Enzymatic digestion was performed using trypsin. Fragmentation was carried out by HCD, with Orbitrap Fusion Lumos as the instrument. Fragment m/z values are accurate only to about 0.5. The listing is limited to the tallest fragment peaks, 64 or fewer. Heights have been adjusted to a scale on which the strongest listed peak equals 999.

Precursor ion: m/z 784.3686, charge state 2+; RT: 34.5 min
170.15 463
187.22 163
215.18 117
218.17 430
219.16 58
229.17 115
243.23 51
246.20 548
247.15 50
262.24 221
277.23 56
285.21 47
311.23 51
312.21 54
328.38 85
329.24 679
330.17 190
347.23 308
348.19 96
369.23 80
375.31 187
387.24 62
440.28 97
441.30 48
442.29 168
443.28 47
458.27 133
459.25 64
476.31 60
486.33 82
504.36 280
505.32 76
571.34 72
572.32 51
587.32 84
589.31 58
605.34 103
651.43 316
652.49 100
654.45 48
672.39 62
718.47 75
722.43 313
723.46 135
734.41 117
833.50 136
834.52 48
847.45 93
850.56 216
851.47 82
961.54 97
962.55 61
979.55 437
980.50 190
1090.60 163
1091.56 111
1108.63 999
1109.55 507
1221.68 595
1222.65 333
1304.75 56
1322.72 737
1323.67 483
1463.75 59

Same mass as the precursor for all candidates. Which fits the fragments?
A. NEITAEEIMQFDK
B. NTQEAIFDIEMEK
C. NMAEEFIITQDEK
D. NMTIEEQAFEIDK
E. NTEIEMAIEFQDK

NMTIEEQAFEIDK, listed as D.

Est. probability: 99%
Fragment matches: a2 = 218.17 | b2-17 = 229.17 | b2 = 246.20 | y2 = 262.24 | b3-18 = 329.24 | b3 = 347.23 | y3 = 375.31 | b4-18 = 442.29 | y4-18 = 486.33 | y4 = 504.36 | y4 M+1 = 505.32 | b5-18 = 571.34 | b5 = 589.31 | y5 = 651.43 | y5 M+1 = 652.49 | b6 = 718.47 | y6 = 722.43 | y6 M+1 = 723.46 | y7-17 = 833.50 | y7-17 M+1 = 834.52 | y7 = 850.56 | y7 M+1 = 851.47 | y8-18 = 961.54 | y8 = 979.55 | y8 M+1 = 980.50 | y9-18 = 1090.60 | y9 = 1108.63 | y9 M+1 = 1109.55 | y10 = 1221.68 | y10 M+1 = 1222.65 | y11-18 = 1304.75 | y11 = 1322.72 | y11 M+1 = 1323.67